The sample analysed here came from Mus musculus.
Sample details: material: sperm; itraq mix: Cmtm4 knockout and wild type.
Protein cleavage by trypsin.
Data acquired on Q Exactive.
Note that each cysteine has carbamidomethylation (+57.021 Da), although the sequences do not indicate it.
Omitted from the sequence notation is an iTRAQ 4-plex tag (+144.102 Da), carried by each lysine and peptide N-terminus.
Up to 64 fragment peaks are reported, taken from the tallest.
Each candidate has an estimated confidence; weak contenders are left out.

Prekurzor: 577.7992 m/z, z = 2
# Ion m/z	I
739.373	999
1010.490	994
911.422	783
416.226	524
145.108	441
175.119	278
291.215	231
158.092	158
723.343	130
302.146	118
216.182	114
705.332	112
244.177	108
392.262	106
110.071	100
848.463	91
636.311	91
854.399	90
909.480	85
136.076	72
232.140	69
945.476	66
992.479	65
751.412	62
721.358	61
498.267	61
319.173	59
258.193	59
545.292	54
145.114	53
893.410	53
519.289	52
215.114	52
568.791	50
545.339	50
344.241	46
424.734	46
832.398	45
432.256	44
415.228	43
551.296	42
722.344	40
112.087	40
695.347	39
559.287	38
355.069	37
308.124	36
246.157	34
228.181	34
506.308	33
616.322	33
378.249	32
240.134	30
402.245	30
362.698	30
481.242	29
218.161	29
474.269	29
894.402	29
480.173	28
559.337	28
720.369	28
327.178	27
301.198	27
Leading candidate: VGDYGSLSGR (confidence 0.99)
Modified residues: only the fixed ones; Calculated mass: 1153.5849 Da; Error: -0.9 ppm; Matched intensity: 63%; Bonds covered: 8 of 9; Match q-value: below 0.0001; Species: Mus musculus; Residues the ladder does not order: Y4-G5
Peak assignments: 112.087 is imm. R-NH3, 136.076 is imm. Y, 145.108 is tag ion, 158.092 is y1-NH3, 175.119 is y1, 215.114 is y2-NH3, 216.182 is a1, 232.140 is y2, 244.177 is b1, 301.198 is b2, 302.146 is y3-NH3, 308.124 is int. YGS, 319.173 is y3, 415.228 is y4-NH3, 416.226 is b3, 432.256 is y4, 519.289 is y5, 559.287 is y6-NH3, 568.791 is prec-H2O++, 636.311 is b5, 695.347 is a6, 705.332 is b6-H2O, 721.358 is y7-H2O, 722.344 is y7-NH3, 723.343 is b6, 739.373 is y7, 854.399 is y8, 893.410 is y9-H2O, 894.402 is y9-NH3, 911.422 is y9